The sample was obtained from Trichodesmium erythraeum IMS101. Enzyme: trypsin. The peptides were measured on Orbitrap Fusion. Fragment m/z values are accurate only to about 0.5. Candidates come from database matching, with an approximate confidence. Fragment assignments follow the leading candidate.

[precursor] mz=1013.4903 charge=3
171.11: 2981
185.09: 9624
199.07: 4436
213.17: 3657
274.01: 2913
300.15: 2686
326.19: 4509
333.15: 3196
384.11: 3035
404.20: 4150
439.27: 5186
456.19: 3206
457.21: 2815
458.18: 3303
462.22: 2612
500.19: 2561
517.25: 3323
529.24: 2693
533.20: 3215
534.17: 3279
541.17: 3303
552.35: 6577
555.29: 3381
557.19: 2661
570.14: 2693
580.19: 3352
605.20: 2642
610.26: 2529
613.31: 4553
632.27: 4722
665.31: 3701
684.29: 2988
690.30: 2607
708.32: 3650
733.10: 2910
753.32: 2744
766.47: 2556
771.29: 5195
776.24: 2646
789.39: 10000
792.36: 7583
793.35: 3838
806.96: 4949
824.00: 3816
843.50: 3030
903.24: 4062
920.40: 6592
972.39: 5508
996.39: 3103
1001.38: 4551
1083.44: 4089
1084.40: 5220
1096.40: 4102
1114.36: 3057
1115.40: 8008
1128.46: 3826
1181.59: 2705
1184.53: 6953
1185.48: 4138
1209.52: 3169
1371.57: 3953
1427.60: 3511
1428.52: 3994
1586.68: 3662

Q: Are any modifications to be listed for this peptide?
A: Modified: yes (carbamidomethylation on C23).

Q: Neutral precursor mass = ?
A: The calculation (m/z − 1.00728) × 3 returns 3037.449 Da.

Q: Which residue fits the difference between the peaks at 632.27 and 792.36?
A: A difference of 160.09 is observed; it matches cysteine (C) with carbamidomethylation, residue mass 160.03.

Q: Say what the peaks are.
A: y3 333.15; y4 404.20; y5 533.20; y6 632.27; y7 792.36; y8 920.40; y9 1083.44; y10 1184.53; y13 1427.60; b2 213.17; b3 300.15; b8 789.39; b10 1001.38; b6-H2O 613.31; b8-H2O 771.29; a2 185.09; y10 M+1 1185.48

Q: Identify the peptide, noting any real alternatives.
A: VLSDSEGTPDIILIGTGGETYQC[Carbamidomethyl]VEAGEK (0.99)

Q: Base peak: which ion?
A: What appears at m/z 789.39 is b8, namely the first 8 residues (VLSDSEGT), charge 1+.

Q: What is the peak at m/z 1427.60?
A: For m/z 1427.60, the assignment is y13: the last 13 residues (GGETYQCVEAGEK), charge 1+.